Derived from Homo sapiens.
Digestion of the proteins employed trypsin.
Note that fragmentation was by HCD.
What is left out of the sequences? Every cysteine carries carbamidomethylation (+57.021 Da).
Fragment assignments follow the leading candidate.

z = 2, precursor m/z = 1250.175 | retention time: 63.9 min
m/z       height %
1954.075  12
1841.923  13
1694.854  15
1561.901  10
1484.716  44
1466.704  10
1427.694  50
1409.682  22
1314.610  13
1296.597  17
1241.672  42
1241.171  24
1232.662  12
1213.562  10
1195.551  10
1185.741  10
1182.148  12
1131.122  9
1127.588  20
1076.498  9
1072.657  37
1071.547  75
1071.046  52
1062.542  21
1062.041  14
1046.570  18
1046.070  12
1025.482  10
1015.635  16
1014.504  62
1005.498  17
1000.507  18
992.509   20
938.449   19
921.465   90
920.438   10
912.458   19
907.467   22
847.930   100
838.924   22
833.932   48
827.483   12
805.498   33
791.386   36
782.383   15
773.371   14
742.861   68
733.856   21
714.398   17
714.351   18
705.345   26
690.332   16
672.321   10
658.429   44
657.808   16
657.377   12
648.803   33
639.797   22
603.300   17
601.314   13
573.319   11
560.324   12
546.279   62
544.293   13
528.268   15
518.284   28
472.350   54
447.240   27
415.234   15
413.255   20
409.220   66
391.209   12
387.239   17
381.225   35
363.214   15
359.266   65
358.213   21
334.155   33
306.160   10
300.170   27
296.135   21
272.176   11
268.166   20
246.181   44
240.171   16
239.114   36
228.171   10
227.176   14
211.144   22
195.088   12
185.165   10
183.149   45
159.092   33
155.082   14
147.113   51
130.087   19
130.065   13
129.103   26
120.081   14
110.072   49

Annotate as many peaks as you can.
847.930 b17++, 921.465 b18++, 1071.547 b20++ 13C, 742.861 b15++, 409.220 b4, 359.266 y3, 1014.504 b19++, 546.279 b5, 472.350 y4, 1071.046 b20++, 147.113 y1, 1427.694 b14, 110.072 H immonium, 183.149 int PI-CO, 1484.716 b15, 246.181 y2, 658.429 y5, 1241.672 precursor-NH3++, 1072.657 y9, 239.114 b2, 791.386 b8, 381.225 a4, 805.498 y6, 648.803 b13-H2O++, 334.155 int FW, 159.092 W immonium, 518.284 a5, 300.170 int WL, 447.240 int IFW, 129.103 y1-H2O, 705.345 b14-H2O++, 1241.171 precursor-H2O++, 211.144 int PI, 1409.682 b14-H2O, 838.924 b17-H2O++, 296.135 b3, 1062.542 b20-H2O++ 13C, 733.856 b15-H2O++, 358.213 int PIF, 268.166 int LGP, 413.255 int WLL, 1127.588 b21++, 938.449 b9, 130.087 y1-NH3, 912.458 b18-H2O++, 1046.570 y19++ 13C, 714.351 b14++, 1005.498 b19-H2O++, 603.300 b6, 1296.597 b13-H2O, 1015.635 y8, 657.808 b13++, 690.332 b7, 1694.854 b17, 415.234 int GPIF, 782.383 b16-H2O++, 528.268 b5-H2O, 1062.041 b20-H2O++, 120.081 F immonium, 773.371 b8-H2O, 155.082 int GP, 227.176 int LL, 1841.923 b18, 544.293 int PIFW, 1314.610 b13, 195.088 int HG, 391.209 b4-H2O, 657.377 int PIFWL, 560.324 int IFWL, 1954.075 y18, 1046.070 y19++, 272.176 int WL-CO, 228.171 y2-H2O, 1025.482 b10, 920.438 b9-H2O, 1561.901 y14, 306.160 int FW-CO, 1466.704 b15-H2O, 1213.562 b12, 1195.551 b12-H2O, 672.321 b7-H2O, 1185.741 y10, 1131.122 y21++

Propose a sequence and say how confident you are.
{"HTGIHGSTFSSTTLGPIFWLLVK": "99%"}

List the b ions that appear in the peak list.
b2, b3, b4, b5, b6, b7, b8, b9, b10, b12, b13, b14, b15, b17, b18, b19, b20 and b21.

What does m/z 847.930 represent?
m/z 847.930: b17++, the first 17 residues (HTGIHGSTFSSTTLGPI), charge 2+.

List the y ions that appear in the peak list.
y1, y2, y3, y4, y5, y6, y8, y9, y10, y14, y18, y19 and y21.

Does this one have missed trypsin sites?
No, none.